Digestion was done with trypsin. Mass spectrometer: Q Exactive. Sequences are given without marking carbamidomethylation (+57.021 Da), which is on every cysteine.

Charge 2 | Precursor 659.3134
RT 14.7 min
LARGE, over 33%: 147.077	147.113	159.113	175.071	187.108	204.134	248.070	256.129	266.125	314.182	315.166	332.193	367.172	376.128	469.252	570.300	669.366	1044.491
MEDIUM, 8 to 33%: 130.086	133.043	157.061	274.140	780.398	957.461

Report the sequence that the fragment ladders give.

From precursor m/z 659.3134 and charge 2+, the neutral mass comes to 1316.612 Da.

Starting from water plus a proton (19.018), the y series reads from the C-terminus:
y1 147.113: +128.095 = K
y2 204.134: +57.021 = G
y3 332.193: +128.059 = Q
y4 469.252: +137.059 = H
y5 570.300: +101.048 = T
y6 669.366: +99.066 = V
y8 957.461: +288.095 = a gap that may be C(+57.02) + Q (this step gives no order)
y9 1044.491: +87.030 = S
Difference between MH+ and the last y ion: 273.13 = a gap that may be C(+57.02) + L/I, or S + W (this step gives no order)

Beginning at a proton (1.007), read the b ions from the N-terminus:
b2 175.071: +174.064 = a mass that would fit S + S
b3 274.140: +99.069 = V

Together the steps give <174.064>VS<288.095>VTHQGK, with each open stretch written as its mass.

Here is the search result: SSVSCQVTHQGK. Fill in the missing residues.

- SS: calculated 174.064, observed 174.064
- C(cam)Q: calculated 288.089, observed 288.095
Calculated mass 1316.614 Da; observed 1316.612 Da.

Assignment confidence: high, 99%
Matched peaks:
147.113 y1 +K
204.134 y2 +G
332.193 y3 +Q
469.252 y4 +H
570.300 y5 +T
669.366 y6 +V
957.461 y8 +CQ
1044.491 y9 +S
175.071 b2 +SS
274.140 b3 +V
130.086 y1-NH3
187.108 y2-NH3
314.182 y3-H2O
315.166 y3-NH3
780.398 y7-NH3
157.061 b2-H2O
256.129 b3-H2O
147.077 a2
248.070 SC internal
266.125 HQ internal
367.172 THQ internal
376.128 SCQ internal
133.043 imm(C(cam))